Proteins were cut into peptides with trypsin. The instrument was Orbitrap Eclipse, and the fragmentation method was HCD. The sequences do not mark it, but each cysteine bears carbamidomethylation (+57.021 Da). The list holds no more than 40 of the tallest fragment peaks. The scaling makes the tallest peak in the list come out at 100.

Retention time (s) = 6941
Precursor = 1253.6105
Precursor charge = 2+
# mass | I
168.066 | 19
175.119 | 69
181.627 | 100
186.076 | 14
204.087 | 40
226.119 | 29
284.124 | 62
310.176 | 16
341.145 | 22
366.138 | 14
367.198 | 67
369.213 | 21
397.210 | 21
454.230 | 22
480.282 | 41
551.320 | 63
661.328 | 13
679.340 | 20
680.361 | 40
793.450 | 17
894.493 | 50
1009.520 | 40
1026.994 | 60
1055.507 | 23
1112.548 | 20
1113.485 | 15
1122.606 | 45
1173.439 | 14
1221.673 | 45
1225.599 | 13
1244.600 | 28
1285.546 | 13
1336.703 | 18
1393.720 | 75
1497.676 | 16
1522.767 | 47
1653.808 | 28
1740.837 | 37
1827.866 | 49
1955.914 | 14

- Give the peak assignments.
  y(2) +YK (310.176) | y(3) +G (367.198) | y(4) +L (480.282) | y(5) +A (551.320) | y(6) +E (680.361) | y(7) +L (793.450) | y(8) +T (894.493) | y(9) +D (1009.520) | y(10) +L (1122.606) | y(11) +V (1221.673) | y(12) +D (1336.703) | y(13) +G (1393.720) | y(14) +E (1522.767) | y(15) +M (1653.808) | y(16) +S (1740.837) | y(17) +S (1827.866) | y(19)++ +PQ (1026.994) | y(20)++ +G (1055.507) | b(3) +GPE (284.124) | b(4) +L (397.210) | b(5) +G (454.230) | b(7) +PQ (679.340) | b(11) (1113.485) | b(13) +GD (1285.546) | b(7)-H2O (661.328) | a(4) (369.213) | precursor-H2O++ (1244.600) | internal PQ (226.119)

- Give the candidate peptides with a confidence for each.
  GPELGPQSSMEGDVLDTLEALGYK
Certainty: secure

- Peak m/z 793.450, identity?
  The peak at m/z 793.450 comes from y(7), that is, the last 7 residues (LEALGYK), charge 1+.